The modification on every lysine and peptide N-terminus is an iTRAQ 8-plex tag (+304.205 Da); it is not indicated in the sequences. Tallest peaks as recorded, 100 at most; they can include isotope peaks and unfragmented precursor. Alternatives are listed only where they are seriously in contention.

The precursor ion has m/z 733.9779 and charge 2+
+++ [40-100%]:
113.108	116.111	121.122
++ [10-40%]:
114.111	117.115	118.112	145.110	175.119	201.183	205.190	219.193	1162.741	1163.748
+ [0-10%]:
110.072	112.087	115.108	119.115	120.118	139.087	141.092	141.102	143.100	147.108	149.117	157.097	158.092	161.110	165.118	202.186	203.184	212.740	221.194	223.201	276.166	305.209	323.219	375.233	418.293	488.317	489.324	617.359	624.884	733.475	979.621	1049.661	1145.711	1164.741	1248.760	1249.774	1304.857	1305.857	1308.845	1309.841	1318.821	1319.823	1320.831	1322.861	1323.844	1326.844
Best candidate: LKELVTR, probability 99%
Modified residues: only the fixed ones
Precursor mass error: -2.0 ppm
Bond coverage: 6 of 6
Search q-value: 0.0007
Protein match: Apolipoprotein A-I-1-like (A0A3Q1F658)
Protein positions: 34-40
Order not shown by the fragments: none
Ion assignments: 175.119 = y1, 276.166 = y2, 375.233 = y3, 488.317 = y4, 617.359 = y5, 1049.661 = y6, 418.293 = b1, 979.621 = b3, 158.092 = y1-NH3, 112.087 = R-NH3 immonium, 305.209 = intact tag, 113.108 = reporter ion, 114.111 = reporter ion, 115.108 = reporter ion, 116.111 = reporter ion, 117.115 = reporter ion, 118.112 = reporter ion, 119.115 = reporter ion, 120.118 = reporter ion, 121.122 = reporter ion, 489.324 = y4 M+1

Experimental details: The sample derives from Acanthochromis polyacanthus. Sample details: material: whole brain; time: juvenile, 5 weeks old; extract: protein, tryptic peptides, SCX fractionated; mixed channels: control and elevated CO2 (short-term, long-term, inter-generational) for sensitive and tolerant parental phenotypes. Proteins were proteolysed with trypsin. Source instrument: Q Exactive HF.